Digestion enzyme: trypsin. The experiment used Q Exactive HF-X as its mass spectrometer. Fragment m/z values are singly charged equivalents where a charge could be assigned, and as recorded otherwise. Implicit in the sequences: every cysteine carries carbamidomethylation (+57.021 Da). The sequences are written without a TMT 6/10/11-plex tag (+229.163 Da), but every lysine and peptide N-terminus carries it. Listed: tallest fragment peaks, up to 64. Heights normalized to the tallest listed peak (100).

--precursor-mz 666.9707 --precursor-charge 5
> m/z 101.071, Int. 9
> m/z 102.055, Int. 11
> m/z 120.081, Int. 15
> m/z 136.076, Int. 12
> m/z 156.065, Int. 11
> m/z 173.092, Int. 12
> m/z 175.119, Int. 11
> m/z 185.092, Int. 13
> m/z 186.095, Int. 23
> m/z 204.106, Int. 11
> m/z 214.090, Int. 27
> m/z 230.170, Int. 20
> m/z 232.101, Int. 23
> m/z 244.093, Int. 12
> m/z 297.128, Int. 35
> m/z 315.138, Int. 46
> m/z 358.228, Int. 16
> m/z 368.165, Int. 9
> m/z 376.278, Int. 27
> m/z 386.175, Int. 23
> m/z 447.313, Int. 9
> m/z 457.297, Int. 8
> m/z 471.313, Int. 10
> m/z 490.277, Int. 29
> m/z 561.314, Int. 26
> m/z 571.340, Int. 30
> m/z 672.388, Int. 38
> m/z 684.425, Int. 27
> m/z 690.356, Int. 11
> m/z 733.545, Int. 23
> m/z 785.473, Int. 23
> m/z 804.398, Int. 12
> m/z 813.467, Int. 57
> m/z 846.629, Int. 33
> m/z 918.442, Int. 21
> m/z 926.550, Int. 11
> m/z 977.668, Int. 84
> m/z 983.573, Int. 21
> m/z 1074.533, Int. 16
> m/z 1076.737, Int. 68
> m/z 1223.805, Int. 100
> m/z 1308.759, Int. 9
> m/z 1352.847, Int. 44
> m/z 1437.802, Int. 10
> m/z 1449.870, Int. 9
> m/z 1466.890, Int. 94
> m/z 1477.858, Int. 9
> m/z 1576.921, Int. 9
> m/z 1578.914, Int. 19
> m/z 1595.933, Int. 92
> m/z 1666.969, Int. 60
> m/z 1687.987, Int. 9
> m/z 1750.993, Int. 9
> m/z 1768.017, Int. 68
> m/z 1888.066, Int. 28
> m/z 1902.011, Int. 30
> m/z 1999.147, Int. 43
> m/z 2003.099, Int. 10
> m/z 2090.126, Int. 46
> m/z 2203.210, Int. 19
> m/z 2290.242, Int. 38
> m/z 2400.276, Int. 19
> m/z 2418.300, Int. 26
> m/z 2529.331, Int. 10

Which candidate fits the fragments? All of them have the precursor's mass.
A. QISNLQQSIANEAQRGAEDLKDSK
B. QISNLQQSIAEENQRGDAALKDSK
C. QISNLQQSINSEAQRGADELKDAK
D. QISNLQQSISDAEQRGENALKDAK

Answer: D
A count of matched b and y ions gives 10 for A, 9 for B, 10 for C and 13 for D.

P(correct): 0.99
Identified fragments: 376.28 is y1 | 447.31 is y2 | 1687.99 is y11 | 1888.07 is y13 | 2003.10 is y14 | 2090.13 is y15 | 2203.21 is y16 | 2290.24 is y17 | 2418.30 is y18 | 358.23 is b1 | 471.31 is b2 | 672.39 is b4 | 785.47 is b5 | 2400.28 is y18-H2O | 2529.33 is y19-NH3 | 101.07 is Q immonium | 102.06 is E immonium | 230.17 is tag ion